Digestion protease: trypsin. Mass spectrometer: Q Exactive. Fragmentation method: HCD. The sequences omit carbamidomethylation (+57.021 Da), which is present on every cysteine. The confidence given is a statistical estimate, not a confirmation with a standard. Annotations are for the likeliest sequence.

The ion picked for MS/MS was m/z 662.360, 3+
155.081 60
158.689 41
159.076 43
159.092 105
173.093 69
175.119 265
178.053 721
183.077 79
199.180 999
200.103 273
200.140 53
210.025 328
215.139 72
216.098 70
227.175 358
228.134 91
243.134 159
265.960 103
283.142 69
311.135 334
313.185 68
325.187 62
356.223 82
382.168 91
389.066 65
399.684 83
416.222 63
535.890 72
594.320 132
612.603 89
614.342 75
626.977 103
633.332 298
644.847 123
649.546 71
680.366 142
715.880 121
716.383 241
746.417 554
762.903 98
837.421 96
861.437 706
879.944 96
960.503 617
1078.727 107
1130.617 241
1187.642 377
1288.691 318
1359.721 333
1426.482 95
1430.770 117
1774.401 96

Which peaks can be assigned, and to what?
175.12 is y1 | 633.33 is y5 | 746.42 is y6 | 861.44 is y7 | 960.50 is y8 | 1130.62 is y10 | 1187.64 is y11 | 594.32 is y11 2+ | 1288.69 is y12 | 644.85 is y12 2+ | 1359.72 is y13 | 680.37 is y13 2+ | 1430.77 is y14 | 715.88 is y14 2+ | 879.94 is y17 2+ | 227.18 is b2 | 356.22 is b3 | 199.18 is a2 | 155.08 is int AT-H2O | 159.08 is int TG | 173.09 is int AT | 200.10 is int AQ | 215.14 is int LE-CO | 216.10 is int TGG | 228.13 is int GGI | 243.13 is int LE

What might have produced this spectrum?
LLEAQAATGGIVDISNKER
Reliability: high, 99%

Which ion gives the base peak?
You are looking at a2 at m/z 199.180, which corresponds to the first 2 residues (LL), charge 1+, minus CO.

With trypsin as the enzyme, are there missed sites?
The count is 1, after K17.